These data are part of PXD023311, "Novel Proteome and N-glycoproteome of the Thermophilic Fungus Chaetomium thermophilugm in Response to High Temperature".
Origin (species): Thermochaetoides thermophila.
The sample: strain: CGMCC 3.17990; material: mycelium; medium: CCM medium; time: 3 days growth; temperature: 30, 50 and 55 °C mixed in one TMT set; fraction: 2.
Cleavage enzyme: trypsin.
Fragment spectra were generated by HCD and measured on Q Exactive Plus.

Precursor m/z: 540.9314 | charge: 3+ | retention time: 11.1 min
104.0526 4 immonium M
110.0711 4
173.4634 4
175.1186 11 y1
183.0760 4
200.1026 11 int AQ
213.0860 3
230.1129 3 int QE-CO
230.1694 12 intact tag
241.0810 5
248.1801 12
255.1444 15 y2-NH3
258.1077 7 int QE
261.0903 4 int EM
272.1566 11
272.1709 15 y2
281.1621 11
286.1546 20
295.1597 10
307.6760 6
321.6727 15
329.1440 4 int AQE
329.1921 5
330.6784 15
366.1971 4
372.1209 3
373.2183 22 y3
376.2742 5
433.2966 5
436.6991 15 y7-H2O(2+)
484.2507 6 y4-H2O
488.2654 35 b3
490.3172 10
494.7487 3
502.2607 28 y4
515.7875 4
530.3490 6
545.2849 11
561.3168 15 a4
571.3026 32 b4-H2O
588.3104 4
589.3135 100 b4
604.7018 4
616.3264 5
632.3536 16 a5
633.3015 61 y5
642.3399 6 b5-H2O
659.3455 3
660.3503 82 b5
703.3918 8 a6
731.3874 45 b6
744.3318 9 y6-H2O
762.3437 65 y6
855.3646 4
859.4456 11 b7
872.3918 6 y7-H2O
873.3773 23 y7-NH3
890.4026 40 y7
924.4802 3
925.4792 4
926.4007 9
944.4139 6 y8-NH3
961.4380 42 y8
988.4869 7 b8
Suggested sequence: (tmt)-SGNTAAQEMETPR
Match probability: 99%
Could also be: none found
Modifications: a TMT 6/10/11-plex tag on the N-terminus; Molecular formula: C62[13C]4H110N19[15N]O25S; Calculated monoisotopic mass: 1619.7776 Da; Error: -3.2 ppm; Matched intensity: 78%; From protein: Putative heat shock protein (CTHT_0021290, G0S8C8); Taxon: Chaetomium thermophilum; Residues the ladder does not order: S1-N3